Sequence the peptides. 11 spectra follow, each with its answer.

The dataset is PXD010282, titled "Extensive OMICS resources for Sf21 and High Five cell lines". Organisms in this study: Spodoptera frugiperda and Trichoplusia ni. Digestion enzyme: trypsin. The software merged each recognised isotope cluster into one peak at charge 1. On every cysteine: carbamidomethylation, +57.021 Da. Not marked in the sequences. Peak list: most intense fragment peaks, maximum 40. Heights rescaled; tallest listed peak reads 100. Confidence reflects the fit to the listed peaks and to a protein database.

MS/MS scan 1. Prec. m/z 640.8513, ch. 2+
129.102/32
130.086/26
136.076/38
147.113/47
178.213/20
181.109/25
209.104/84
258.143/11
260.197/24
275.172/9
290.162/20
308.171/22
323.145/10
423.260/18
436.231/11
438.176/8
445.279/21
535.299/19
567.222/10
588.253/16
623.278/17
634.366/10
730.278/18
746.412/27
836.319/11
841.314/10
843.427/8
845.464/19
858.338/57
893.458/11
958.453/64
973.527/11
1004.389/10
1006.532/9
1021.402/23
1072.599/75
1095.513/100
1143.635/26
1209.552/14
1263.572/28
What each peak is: 129.102 [y1-H2O]; 130.086 [y1-NH3]; 147.113 [y1]; 181.109 [a2]; 209.104 [b2]; 258.143 [y2-NH3]; 275.172 [y2]; 290.162 [b3-H2O]; 308.171 [b3]; 436.231 [b4]; 445.279 [y4]; 535.299 [b5]; 634.366 [b6]; 746.412 [y7]; 845.464 [y8]; 893.458 [b9]; 973.527 [y9]; 1006.532 [b10]; 1072.599 [y10]; 1143.635 [y11]
Best hit: HAVQVVSDGLQK (confidence 99%)

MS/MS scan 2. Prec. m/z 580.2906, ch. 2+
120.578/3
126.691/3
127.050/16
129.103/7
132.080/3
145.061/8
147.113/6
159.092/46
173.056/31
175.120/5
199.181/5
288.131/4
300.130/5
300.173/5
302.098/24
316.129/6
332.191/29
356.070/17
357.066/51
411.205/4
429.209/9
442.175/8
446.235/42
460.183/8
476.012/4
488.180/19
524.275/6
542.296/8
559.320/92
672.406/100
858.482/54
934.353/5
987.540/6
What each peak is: 129.103 [y1-H2O]; 145.061 [a2]; 147.113 [y1]; 159.092 [W immonium]; 173.056 [b2]; 300.130 [NGQ internal]; 300.173 [WI internal]; 302.098 [b3]; 316.129 [EW internal]; 332.191 [y3]; 429.209 [y4-NH3]; 446.235 [y4]; 460.183 [a4]; 488.180 [b4]; 542.296 [y5-NH3]; 559.320 [y5]; 672.406 [y6]; 858.482 [y7]
Best hit: GDEWIINGQK (confidence 99%)

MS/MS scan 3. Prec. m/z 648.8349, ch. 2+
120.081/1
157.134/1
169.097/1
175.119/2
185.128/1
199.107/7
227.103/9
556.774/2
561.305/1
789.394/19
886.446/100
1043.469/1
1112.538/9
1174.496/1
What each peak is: 157.134 [a2]; 169.097 [AP internal]; 175.119 [y1]; 185.128 [b2]; 199.107 [PE-CO internal]; 227.103 [PE internal]; 556.774 [y10²⁺]; 561.305 [y5]; 789.394 [y7]; 886.446 [y8]; 1112.538 [y10]
Best hit: IAPEPPMSAIDR (confidence 90%)

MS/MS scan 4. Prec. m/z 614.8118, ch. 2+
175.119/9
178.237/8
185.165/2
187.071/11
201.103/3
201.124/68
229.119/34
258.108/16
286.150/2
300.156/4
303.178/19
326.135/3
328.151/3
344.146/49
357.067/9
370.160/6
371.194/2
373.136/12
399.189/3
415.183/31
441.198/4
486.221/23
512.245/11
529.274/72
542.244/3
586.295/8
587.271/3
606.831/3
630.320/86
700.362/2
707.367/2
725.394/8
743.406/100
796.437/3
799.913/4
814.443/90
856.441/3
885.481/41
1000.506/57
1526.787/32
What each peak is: 175.119 [y1]; 187.071 [DA internal]; 201.124 [a2]; 229.119 [b2]; 258.108 [EQ internal]; 286.150 [y2-NH3]; 300.156 [LDA internal]; 303.178 [y2]; 326.135 [b3-H2O]; 328.151 [TPE internal]; 344.146 [b3]; 371.194 [LDAA internal]; 415.183 [b4]; 486.221 [b5]; 512.245 [y4-NH3]; 529.274 [y4]; 630.320 [y5]; 725.394 [y6-H2O]; 743.406 [y6]; 796.437 [y7-H2O]; 814.443 [y7]; 885.481 [y8]; 1000.506 [y9]
Best hit: DLDAALTPEQR (confidence 99%)

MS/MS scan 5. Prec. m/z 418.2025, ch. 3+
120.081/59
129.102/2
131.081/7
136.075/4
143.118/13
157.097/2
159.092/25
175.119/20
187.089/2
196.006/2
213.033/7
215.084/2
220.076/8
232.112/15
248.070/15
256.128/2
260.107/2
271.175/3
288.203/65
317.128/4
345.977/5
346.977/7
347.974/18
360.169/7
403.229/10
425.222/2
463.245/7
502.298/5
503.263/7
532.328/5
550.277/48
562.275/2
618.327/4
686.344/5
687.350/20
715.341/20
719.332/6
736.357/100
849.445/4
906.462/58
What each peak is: 129.102 [VG-CO internal]; 157.097 [VG internal]; 159.092 [W immonium]; 175.119 [y1]; 220.076 [a2]; 232.112 [CV-CO internal]; 248.070 [b2]; 260.107 [CV internal]; 317.128 [CVG internal]; 360.169 [y5-NH3²⁺]; 425.222 [y6²⁺]; 463.245 [y3]; 550.277 [y4]; 719.332 [y5-NH3]; 736.357 [y5]; 849.445 [y6]; 906.462 [y7]
Best hit: SCVGIWSCKR (confidence 99%)

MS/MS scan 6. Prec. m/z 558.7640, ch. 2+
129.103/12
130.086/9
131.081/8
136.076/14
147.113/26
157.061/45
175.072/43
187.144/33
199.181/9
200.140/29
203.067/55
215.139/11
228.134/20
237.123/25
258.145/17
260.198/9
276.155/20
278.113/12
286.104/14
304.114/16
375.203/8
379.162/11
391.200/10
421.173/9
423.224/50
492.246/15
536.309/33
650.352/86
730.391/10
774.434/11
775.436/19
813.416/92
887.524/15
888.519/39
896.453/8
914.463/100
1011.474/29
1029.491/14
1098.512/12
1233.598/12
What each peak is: 129.103 [y1-H2O]; 130.086 [y1-NH3]; 136.076 [Y immonium]; 147.113 [y1]; 175.072 [a2]; 200.140 [NL-CO internal]; 203.067 [b2]; 228.134 [NL internal]; 258.145 [y2-H2O]; 276.155 [y2]; 278.113 [YN internal]; 286.104 [b3-H2O]; 304.114 [b3]; 375.203 [NLF internal]; 379.162 [TYN internal]; 391.200 [YNL internal]; 423.224 [y3]; 492.246 [TYNL internal]; 536.309 [y4]; 650.352 [y5]; 813.416 [y6]; 896.453 [y7-H2O]; 914.463 [y7]; 1011.474 [y8-H2O]; 1029.491 [y8]
Best hit: SDTYNLFEK (confidence 99%)

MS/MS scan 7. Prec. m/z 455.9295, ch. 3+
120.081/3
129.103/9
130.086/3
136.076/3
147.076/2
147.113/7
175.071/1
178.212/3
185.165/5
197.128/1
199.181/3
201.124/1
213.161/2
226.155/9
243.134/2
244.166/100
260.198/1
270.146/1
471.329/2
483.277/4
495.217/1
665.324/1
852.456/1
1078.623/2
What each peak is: 129.103 [y1-H2O]; 130.086 [y1-NH3]; 147.076 [a2]; 147.113 [y1]; 175.071 [b2]; 270.146 [b3-H2O]; 471.329 [y4]; 483.277 [y8²⁺]; 852.456 [y7]; 1078.623 [y9]
Best hit: SSLILDHEPVKK (confidence 90%)

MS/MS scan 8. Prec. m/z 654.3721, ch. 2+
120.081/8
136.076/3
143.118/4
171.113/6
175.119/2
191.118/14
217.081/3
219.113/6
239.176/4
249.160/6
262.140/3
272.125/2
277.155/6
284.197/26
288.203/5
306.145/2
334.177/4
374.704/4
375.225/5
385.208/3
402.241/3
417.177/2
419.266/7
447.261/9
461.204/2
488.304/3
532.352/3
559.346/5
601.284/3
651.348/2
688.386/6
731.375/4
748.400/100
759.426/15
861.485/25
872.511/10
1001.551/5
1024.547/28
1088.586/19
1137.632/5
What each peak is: 136.076 [Y immonium]; 143.118 [a2]; 171.113 [b2]; 175.119 [y1]; 249.160 [LY-CO internal]; 277.155 [LY internal]; 284.197 [b3]; 288.203 [y2]; 374.704 [y6²⁺]; 419.266 [a4]; 447.261 [b4]; 461.204 [PYAE internal]; 651.348 [y5]; 731.375 [y6-NH3]; 748.400 [y6]; 861.485 [y7]; 1024.547 [y8]; 1137.632 [y9]
Best hit: GLLYIPYAELR (confidence 99%)

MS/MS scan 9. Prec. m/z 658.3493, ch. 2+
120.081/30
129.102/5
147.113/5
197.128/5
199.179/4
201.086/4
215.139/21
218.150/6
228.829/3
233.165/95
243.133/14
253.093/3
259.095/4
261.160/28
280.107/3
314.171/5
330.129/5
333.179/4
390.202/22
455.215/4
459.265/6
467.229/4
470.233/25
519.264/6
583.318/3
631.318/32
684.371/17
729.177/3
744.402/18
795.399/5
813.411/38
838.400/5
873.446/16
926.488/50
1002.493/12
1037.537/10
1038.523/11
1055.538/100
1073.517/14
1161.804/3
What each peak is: 120.081 [F immonium]; 129.102 [y1-H2O]; 147.113 [y1]; 197.128 [TI-H2O internal]; 215.139 [TI internal]; 218.150 [y2]; 233.165 [a2]; 243.133 [IE internal]; 253.093 [HD internal]; 261.160 [b2]; 333.179 [y3]; 390.202 [b3]; 470.233 [y4]; 519.264 [y9-H2O²⁺]; 583.318 [y5]; 684.371 [y6]; 795.399 [y7-H2O]; 813.411 [y7]; 926.488 [y8]; 1037.537 [y9-H2O]; 1038.523 [y9-NH3]; 1055.538 [y9]
Best hit: FIEIETIHDAK (confidence 99%)

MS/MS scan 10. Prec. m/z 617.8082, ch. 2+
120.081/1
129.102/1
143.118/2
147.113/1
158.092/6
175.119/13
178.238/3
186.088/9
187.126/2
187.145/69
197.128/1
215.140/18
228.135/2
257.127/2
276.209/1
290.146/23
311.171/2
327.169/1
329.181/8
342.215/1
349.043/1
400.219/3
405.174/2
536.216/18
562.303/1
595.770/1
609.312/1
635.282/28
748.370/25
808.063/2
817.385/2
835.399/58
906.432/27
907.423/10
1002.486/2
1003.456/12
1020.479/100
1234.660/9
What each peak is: 158.092 [y1-NH3]; 175.119 [y1]; 186.088 [NA internal]; 187.145 [a2]; 197.128 [b2-H2O]; 215.140 [b2]; 228.135 [LN internal]; 290.146 [y2]; 311.171 [b3-H2O]; 329.181 [b3]; 400.219 [b4]; 405.174 [y3]; 536.216 [y4]; 635.282 [y5]; 748.370 [y6]; 817.385 [y7-H2O]; 835.399 [y7]; 906.432 [y8]; 1003.456 [y9-NH3]; 1020.479 [y9]
Best hit: TLNASLVMDDR (confidence 99%)

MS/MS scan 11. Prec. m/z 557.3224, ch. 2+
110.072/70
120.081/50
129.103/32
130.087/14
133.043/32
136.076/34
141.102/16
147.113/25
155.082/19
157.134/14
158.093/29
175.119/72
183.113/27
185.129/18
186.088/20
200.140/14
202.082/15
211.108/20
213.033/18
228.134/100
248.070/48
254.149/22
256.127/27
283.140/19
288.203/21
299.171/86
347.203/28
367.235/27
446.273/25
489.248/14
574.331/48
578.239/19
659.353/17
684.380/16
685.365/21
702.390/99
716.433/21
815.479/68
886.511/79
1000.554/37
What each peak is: 157.134 [AL-CO internal]; 158.093 [y1-NH3]; 175.119 [y1]; 185.129 [AL internal]; 186.088 [NA internal]; 200.140 [a2]; 211.108 [b2-NH3]; 228.134 [b2]; 299.171 [b3]; 347.203 [y3]; 446.273 [y4]; 574.331 [y5]; 684.380 [y6-H2O]; 685.365 [y6-NH3]; 702.390 [y6]; 815.479 [y7]; 886.511 [y8]; 1000.554 [y9]
Best hit: INALQQVATR (confidence 99%)